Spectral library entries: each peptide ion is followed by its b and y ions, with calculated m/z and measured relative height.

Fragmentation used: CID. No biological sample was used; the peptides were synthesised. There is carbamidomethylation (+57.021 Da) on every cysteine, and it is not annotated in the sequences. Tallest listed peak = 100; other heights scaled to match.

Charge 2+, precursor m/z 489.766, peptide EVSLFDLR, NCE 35
175.119=5.2[y1]  229.118=6.0[b2]  288.203=19.0[y2]  316.150=1.1[b3]  332.195=1.8[y5(2+)]  375.711=15.8[y6(2+)]  403.230=60.5[y3]  425.245=0.1[y7(2+)]  429.234=2.9[b4]  550.298=100.0[y4]
576.303=1.8[b5]  663.382=6.9[y5]  691.330=3.9[b6]  750.414=27.9[y6]  804.414=0.6[b7]  849.483=0.2[y7]

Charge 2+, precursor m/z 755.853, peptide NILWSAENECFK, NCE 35
228.134=11.2[b2]  294.181=3.7[y2]  341.218=44.0[b3]  449.192=0.2[y7(2+)]  454.212=14.6[y3]  527.298=32.0[b4]  583.254=11.5[y4]  585.748=5.9[y9(2+)]  614.330=15.1[b5]  642.290=40.9[y10(2+)]
685.367=8.8[b6]  697.297=20.8[y5]  814.409=7.2[b7]  826.340=27.0[y6]  897.377=31.4[y7]  928.452=5.3[b8]  984.409=100.0[y8]  1057.495=11.1[b9]  1170.488=85.4[y9]  1217.526=4.3[b10]
1283.573=43.4[y10]  1364.594=8.4[b11]  1396.657=0.1[y11]

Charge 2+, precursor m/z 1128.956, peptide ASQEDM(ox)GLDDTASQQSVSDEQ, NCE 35
391.146=0.5[y3]  416.178=3.3[b4]  478.178=25.7[y4]  531.205=3.8[b5]  577.246=9.6[y5]  664.278=25.6[y6]  678.240=6.8[b6]  735.261=3.3[b7]  792.337=14.8[y7]  848.345=18.2[b8]
920.396=16.1[y8]  963.372=17.6[b9]  1007.428=82.8[y9]  1078.399=49.7[b10]  1078.465=49.7[y10]  1179.447=34.7[b11]  1179.512=34.7[y11]  1250.484=69.4[b12]  1294.539=18.4[y12]  1337.516=17.8[b13]
1409.566=40.0[y13]  1465.575=32.8[b14]  1522.650=3.5[y14]  1579.672=10.8[y15]  1593.633=47.9[b15]  1680.665=11.9[b16]  1726.707=3.4[y16]  1779.734=100.0[b17]  1841.734=9.1[y17]  1866.766=14.6[b18]
1970.777=6.3[y18]  1981.793=15.5[b19]

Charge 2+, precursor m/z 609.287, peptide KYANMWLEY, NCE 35
182.081=18.9[y1]  239.126=0.1[b4(2+)]  292.166=3.1[b2]  311.124=12.6[y2]  363.203=4.7[b3]  397.686=1.4[b6(2+)]  424.208=13.7[y3]  454.228=3.3[b7(2+)]  477.246=4.3[b4]  518.750=24.3[b8(2+)]
741.328=4.8[y5]  794.365=25.6[b6]  855.371=5.6[y6]  907.449=67.2[b7]  926.408=1.7[y7]  1036.492=100.0[b8]

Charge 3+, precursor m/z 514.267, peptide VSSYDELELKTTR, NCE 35
175.119=0.4[y1]  187.108=14.2[b2]  189.111=0.1[y3(2+)]  253.158=0.2[y4(2+)]  274.140=0.5[b3]  276.167=0.4[y2]  309.700=4.4[y5(2+)]  374.222=2.0[y6(2+)]  377.214=2.8[y3]  430.764=6.8[y7(2+)]
437.203=14.9[b4]  495.285=10.3[y8(2+)]  505.309=4.9[y4]  552.230=0.9[b5]  552.798=19.5[y9(2+)]  582.793=0.5[b10(2+)]  618.393=1.2[y5]  633.317=1.0[b11(2+)]  634.330=15.7[y10(2+)]  681.273=0.6[b6]
683.840=0.8[b12(2+)]  721.362=100.0[y12(2+)]  747.436=0.4[y6]  794.357=0.4[b7]  860.520=0.4[y7]  923.399=0.5[b8]  989.563=0.1[y8]  1036.483=0.1[b9]  1104.589=0.1[y9]  1265.626=0.1[b11]
1267.653=0.1[y10]

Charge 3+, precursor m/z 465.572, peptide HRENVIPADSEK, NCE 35
147.113=0.8[y1]  182.097=0.1[y3(2+)]  212.109=0.1[b3(2+)]  269.130=2.1[b4(2+)]  275.129=0.1[y5(2+)]  276.155=0.1[y2]  294.167=0.3[b2]  318.664=45.3[b5(2+)]  323.656=19.8[y6(2+)]  363.187=4.9[y3]
375.206=89.6[b6(2+)]  380.198=3.1[y7(2+)]  423.733=1.7[b7(2+)]  459.251=0.7[b8(2+)]  478.214=1.3[y4]  486.753=0.1[y9(2+)]  516.765=7.1[b9(2+)]  537.253=1.1[b4]  549.251=2.5[y5]  551.275=0.3[y10(2+)]
560.281=0.7[b10(2+)]  624.802=1.1[b11(2+)]  629.325=1.4[y11(2+)]  636.321=27.7[b5]  646.304=100.0[y6]  749.405=12.9[b6]  759.388=2.2[y7]  858.457=0.1[y8]  917.495=0.1[b8]  1032.522=0.1[b9]

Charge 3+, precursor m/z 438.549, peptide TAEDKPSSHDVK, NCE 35
147.113=2.0[y1]  173.092=14.4[b2]  246.181=34.7[y2]  302.135=7.0[b3]  321.658=1.4[b6(2+)]  361.208=36.0[y3]  365.174=1.8[b7(2+)]  417.162=12.4[b4]  449.243=6.5[y8(2+)]  477.220=5.7[b9(2+)]
498.267=3.0[y4]  506.757=13.8[y9(2+)]  534.733=87.1[b10(2+)]  571.278=100.0[y10(2+)]  584.267=8.3[b11(2+)]  606.796=23.9[y11(2+)]  672.331=4.3[y6]  769.384=2.4[y7]  897.479=1.8[y8]

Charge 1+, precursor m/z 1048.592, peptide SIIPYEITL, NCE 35
314.207=0.1[b3]  346.234=0.1[y3]  411.260=0.2[b4]  475.276=6.2[y4]  574.324=1.0[b5]  638.340=0.2[y5]  703.366=21.9[b6]  735.392=100.0[y6]  816.450=41.1[b7]  848.476=15.2[y7]
917.498=22.7[b8]  961.560=0.1[y8]

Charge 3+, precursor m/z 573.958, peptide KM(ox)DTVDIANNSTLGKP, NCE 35
196.086=0.1[b3(2+)]  244.166=2.1[y2]  258.163=0.2[y5(2+)]  276.138=0.2[b2]  296.144=0.6[b5(2+)]  301.187=2.1[y3]  353.657=0.3[b6(2+)]  391.165=0.1[b3]  410.199=1.4[b7(2+)]  414.271=1.6[y4]
415.722=0.7[y8(2+)]  445.718=1.9[b8(2+)]  451.241=1.2[y9(2+)]  492.212=0.8[b4]  502.740=1.3[b9(2+)]  507.783=2.8[y10(2+)]  515.319=1.8[y5]  559.761=2.8[b10(2+)]  565.296=6.0[y11(2+)]  591.281=0.6[b5]
602.351=1.1[y6]  603.277=1.7[b11(2+)]  653.801=1.3[b12(2+)]  665.354=0.3[y13(2+)]  706.308=1.3[b6]  710.343=6.8[b13(2+)]  716.394=1.4[y7]  722.868=0.4[y14(2+)]  738.854=8.4[b14(2+)]  796.385=0.8[y15(2+)]
802.901=100.0[b15(2+)]  819.392=1.7[b7]  830.437=1.5[y8]  890.429=0.7[b8]  901.474=0.5[y9]  1004.472=0.2[b9]  1014.558=0.4[y10]  1118.515=0.1[b10]  1129.585=0.1[y11]  1205.547=0.1[b11]
1306.594=0.1[b12]  1329.701=0.1[y13]  1419.678=0.1[b13]  1476.700=0.1[b14]

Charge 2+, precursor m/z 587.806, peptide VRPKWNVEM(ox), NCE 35
166.053=6.2[y1]  241.166=0.8[b4(2+)]  256.177=62.5[b2]  295.096=17.1[y2]  334.206=1.0[b5(2+)]  353.230=0.9[b3]  391.227=3.9[b6(2+)]  394.164=7.8[y3]  440.761=18.7[b7(2+)]  460.221=5.0[y7(2+)]
481.325=39.3[b4]  505.283=71.3[b8(2+)]  508.207=18.3[y4]  538.271=16.5[y8(2+)]  667.404=32.8[b5]  694.286=13.3[y5]  781.447=26.9[b6]  822.381=1.5[y6]  880.515=68.8[b7]  919.434=69.2[y7]
1009.558=100.0[b8]